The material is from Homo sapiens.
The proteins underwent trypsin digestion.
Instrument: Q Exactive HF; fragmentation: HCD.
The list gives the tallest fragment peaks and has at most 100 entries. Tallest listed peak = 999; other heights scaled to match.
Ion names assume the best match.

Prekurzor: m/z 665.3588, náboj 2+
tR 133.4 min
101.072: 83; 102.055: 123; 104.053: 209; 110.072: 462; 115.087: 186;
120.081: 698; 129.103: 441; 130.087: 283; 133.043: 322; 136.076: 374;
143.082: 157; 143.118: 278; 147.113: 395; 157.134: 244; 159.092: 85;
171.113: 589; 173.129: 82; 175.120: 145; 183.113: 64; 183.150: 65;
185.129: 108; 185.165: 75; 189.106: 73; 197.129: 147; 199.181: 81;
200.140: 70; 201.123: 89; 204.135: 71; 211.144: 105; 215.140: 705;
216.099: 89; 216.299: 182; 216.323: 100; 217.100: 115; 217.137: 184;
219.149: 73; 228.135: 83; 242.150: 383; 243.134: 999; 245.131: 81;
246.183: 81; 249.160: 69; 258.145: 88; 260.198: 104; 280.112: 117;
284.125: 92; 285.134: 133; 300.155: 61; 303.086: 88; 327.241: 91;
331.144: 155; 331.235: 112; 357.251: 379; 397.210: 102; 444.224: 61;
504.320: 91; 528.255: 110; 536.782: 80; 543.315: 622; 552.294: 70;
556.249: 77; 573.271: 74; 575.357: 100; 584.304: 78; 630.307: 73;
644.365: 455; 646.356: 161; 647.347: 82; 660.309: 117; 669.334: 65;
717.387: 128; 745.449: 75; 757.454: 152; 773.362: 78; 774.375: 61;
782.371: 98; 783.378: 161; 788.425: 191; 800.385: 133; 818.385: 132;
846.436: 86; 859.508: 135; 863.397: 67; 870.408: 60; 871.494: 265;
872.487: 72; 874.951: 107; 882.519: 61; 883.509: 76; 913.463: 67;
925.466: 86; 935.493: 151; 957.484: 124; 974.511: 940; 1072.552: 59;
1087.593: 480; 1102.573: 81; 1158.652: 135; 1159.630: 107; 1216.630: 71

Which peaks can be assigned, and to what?
243.134 -> b2, 974.511 -> y9, 215.140 -> a2, 543.315 -> y5, 1087.593 -> y10, 644.365 -> y6, 129.103 -> y1-H2O, 147.113 -> y1, 130.087 -> y1-NH3, 871.494 -> y8, 331.144 -> int ICN, 757.454 -> y7, 957.484 -> y9-NH3, 102.055 -> E immonium, 331.235 -> y3, 260.198 -> y2, 397.210 -> int PDAL, 284.125 -> int PDA, 556.249 -> b5-NH3, 573.271 -> b5, 1216.630 -> y11, 669.334 -> b6-NH3, 300.155 -> int DAL

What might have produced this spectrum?
LEICNLTPDALK [secure, 99%]

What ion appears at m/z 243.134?
Peak at m/z 243.134, assigned b2: the first 2 residues (LE), charge 1+.

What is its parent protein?
Calpain-1 catalytic subunit (CAPN1, P07384), residues 348 to 359.